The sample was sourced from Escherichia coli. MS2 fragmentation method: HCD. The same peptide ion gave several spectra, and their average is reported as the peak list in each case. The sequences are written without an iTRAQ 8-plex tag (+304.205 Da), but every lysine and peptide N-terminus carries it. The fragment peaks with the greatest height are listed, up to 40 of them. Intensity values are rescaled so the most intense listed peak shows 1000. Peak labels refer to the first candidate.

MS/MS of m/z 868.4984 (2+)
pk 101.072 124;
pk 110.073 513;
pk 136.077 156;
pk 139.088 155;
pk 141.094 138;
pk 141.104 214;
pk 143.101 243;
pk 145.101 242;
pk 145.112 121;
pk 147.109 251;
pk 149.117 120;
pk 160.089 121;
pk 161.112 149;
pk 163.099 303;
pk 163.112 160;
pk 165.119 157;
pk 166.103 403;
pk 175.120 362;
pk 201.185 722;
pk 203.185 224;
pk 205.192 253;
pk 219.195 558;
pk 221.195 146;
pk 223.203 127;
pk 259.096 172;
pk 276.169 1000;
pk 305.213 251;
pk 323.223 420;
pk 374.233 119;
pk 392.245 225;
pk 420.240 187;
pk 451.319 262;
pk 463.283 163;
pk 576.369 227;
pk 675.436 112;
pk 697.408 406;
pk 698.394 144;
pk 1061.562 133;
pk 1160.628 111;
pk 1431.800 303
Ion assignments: 175.120: y1 | 276.169: y2 | 698.394: y6 | 1061.562: y9 | 1160.628: y10 | 392.245: b1 | 463.283: b2 | 576.369: b3 | 675.436: b4 | 136.077: imm. Y | 305.213: tag ion
Proposed peptide: SALVTVYPLPDTR, 0.99
Mods: only the fixed ones
Explained intensity: 28%
Bonds covered: 7 of 12
Source protein: UPF0294 protein YafD (yafD, P0A8U2)
Position in protein: 136-148
Residues whose order the peaks leave open: T5-Y7, P8-D11